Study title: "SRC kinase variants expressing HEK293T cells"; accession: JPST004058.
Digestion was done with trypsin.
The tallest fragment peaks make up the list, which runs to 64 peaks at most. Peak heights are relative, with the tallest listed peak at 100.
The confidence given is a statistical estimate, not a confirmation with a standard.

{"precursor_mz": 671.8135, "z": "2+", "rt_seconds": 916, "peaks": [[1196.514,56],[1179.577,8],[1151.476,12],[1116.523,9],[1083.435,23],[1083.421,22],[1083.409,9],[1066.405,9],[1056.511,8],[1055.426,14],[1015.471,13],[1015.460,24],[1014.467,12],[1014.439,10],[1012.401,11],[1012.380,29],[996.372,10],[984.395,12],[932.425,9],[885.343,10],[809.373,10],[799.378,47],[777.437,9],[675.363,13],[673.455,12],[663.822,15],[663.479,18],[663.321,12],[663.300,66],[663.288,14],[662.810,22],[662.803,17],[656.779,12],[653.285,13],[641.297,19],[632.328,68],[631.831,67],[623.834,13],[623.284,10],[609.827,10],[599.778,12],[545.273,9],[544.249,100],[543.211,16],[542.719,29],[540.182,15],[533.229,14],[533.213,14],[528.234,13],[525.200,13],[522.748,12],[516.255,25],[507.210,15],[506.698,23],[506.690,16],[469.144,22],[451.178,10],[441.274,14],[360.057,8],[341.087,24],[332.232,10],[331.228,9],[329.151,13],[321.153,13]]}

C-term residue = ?
Lysine (K).

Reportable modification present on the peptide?
Yes, it has phosphorylation on Y7.

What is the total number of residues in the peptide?
Number of residues: 11.

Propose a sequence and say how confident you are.
RGDSQPY(ph)QALK - 99%

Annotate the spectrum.
331.228 -> y3; 799.378 -> y6; 1014.467 -> y8; 329.151 -> b3; 544.249 -> b5; 641.297 -> b6; 321.153 -> b6 2+; 1012.380 -> b8; 506.698 -> b8 2+; 1083.421 -> b9; 1196.514 -> b10; 623.284 -> b6-H2O; 1066.405 -> b9-NH3; 533.213 -> b9-H2O 2+; 516.255 -> a5; 984.395 -> a8; 1055.426 -> a9; 662.803 -> precursor-H2O 2+; 663.300 -> precursor-NH3 2+; 540.182 -> internal-PY(ph)QA; 1015.471 -> y8 M+1

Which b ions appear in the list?
b3, b5, b6, b8, b9 and b10.

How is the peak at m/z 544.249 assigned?
m/z 544.249 is due to b5, that is, the first 5 residues (RGDSQ), charge 1+.